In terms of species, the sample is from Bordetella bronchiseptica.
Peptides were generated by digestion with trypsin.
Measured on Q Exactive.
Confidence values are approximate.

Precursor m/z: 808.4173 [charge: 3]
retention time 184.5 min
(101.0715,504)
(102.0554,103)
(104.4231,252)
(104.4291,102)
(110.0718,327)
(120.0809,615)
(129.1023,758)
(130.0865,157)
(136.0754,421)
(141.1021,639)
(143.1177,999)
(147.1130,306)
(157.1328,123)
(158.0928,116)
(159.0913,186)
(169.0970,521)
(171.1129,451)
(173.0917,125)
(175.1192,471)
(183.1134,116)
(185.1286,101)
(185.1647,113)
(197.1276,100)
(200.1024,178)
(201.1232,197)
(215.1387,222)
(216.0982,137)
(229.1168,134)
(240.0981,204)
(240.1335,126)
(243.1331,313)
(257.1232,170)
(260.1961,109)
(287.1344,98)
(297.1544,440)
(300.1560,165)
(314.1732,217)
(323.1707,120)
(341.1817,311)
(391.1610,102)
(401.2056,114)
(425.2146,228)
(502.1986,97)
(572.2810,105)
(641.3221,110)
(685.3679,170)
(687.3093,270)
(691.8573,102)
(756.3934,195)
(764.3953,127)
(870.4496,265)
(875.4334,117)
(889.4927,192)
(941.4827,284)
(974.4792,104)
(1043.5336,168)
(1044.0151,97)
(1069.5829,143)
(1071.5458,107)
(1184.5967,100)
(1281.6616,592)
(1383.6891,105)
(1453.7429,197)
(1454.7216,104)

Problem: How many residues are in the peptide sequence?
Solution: Residues: 22.

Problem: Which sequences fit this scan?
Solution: AVPAQQFDIATPDKANAFYISR
Est. probability: 98%

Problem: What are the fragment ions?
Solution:
* 175.1192 = y1
* 685.3679 = y5
* 870.4496 = y7
* 941.4827 = y8
* 1069.5829 = y9
* 1184.5967 = y10
* 1281.6616 = y11
* 691.8573 = y12 2+
* 1453.7429 = y13
* 171.1129 = b2
* 158.0928 = y1-NH3
* 143.1177 = a2
* 257.1232 = int ANA
* 297.1544 = int PAQ
* 300.1560 = int DIA
* 341.1817 = int PDK
* 391.1610 = int QFD
* 401.2056 = int DIAT
* 425.2146 = int PAQQ
* 572.2810 = int PAQQF
* 687.3093 = int PAQQFD
* 101.0715 = Q immonium
* 120.0809 = F immonium
* 136.0754 = Y immonium